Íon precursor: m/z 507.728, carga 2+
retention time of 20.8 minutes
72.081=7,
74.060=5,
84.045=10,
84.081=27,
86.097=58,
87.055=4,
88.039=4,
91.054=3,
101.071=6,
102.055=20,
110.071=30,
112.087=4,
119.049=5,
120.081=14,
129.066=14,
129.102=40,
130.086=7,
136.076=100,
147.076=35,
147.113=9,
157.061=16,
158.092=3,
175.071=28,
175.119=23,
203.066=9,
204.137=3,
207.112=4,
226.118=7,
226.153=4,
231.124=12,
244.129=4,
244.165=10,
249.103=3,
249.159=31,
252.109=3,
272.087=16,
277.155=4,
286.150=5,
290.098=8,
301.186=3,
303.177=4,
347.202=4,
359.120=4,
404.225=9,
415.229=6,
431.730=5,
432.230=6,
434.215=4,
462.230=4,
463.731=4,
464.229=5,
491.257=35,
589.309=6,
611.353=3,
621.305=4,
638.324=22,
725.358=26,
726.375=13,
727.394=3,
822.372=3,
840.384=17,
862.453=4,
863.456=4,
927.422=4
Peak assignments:
74.060	T immonium
84.045	Q-NH3 immonium
88.039	D immonium
101.071	Q immonium
112.087	R-NH3 immonium
120.081	F immonium
147.076	a2+
157.061	b2-H2O+
158.092	y1-NH3+
175.071	b2+
175.119	y1+
272.087	b3-H2O+
286.150	y2-NH3+
290.098	b3+
303.177	y2+
359.120	b4-H2O+
404.225	y3+
491.257	y4+
638.324	y5+
725.358	y6+
822.372	y7-H2O+
840.384	y7+
927.422	y8+
Suggested sequence: SSDSFSTQR (99%)
PTMs: none; Monoisotopic mass: 1013.4414 Da; Share of listed intensity explained: 38%; Backbone bonds with an ion: 8 of 8; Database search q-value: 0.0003; Taxon: Saccharomyces cerevisiae; Neutral mass: 1013.441 Da; Order taken from the database: none

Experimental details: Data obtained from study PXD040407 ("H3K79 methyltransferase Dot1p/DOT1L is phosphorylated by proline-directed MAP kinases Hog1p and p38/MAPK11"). The biological material was derived from Saccharomyces cerevisiae. Conditions of this sample: material: purified Dot1p protein (gel band). Digestion of the proteins employed trypsin. Recorded on Q Exactive HF.